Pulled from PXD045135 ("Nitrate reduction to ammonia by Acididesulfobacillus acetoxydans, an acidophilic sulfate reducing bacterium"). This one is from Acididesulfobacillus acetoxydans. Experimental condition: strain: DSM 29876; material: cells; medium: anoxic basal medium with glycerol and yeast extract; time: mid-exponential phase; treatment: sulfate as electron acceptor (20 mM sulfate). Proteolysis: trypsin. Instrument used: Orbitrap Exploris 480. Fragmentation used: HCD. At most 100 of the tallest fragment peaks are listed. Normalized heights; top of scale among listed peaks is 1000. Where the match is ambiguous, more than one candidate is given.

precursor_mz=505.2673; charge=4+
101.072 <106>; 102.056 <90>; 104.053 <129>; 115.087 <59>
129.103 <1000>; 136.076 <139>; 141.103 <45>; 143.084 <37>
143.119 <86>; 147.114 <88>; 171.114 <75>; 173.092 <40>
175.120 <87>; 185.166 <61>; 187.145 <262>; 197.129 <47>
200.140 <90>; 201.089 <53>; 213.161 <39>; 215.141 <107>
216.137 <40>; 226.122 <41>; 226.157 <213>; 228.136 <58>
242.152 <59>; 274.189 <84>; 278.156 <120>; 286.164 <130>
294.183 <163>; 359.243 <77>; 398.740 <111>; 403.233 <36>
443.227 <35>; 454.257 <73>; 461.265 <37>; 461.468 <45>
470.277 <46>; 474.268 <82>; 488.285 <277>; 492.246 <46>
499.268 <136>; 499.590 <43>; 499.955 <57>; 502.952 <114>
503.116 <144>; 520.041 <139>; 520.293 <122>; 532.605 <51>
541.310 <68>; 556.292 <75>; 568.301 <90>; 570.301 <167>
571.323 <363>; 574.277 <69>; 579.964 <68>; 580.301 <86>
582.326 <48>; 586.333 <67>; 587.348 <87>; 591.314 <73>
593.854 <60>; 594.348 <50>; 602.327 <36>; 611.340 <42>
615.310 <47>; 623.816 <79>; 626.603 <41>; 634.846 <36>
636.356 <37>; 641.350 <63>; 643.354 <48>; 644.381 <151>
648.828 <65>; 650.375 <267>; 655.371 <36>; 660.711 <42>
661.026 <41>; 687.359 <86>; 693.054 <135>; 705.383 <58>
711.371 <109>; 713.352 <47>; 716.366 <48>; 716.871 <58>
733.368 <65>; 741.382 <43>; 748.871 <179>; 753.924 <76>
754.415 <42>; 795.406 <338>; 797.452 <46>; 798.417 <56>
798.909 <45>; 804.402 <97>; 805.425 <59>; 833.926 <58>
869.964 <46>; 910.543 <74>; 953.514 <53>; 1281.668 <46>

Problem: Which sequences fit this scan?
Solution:
#1 RVGADAYAKDAQQGVELAR (99%)

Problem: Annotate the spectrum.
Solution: y1 175.120, y3 359.243, y4 488.285, y5 587.348, y5++ 294.183, y6 644.381, y12++ 643.354, b5 499.268, b6 570.301, b7 733.368, b8 804.402, b12++ 623.816, b14++ 716.366, b18+++ 615.310, y4-H2O 470.277, y7-H2O 754.415, y9-H2O 953.514, y12-NH3++ 634.846, imm. Q 101.072, imm. E 102.056, imm. Y 136.076, b14++ isotope 716.871

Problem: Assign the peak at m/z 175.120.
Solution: Peak m/z 175.120 -> y1: the last residue (R), charge 1+.

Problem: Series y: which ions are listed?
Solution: y1, y3, y4, y5, y6 and y12.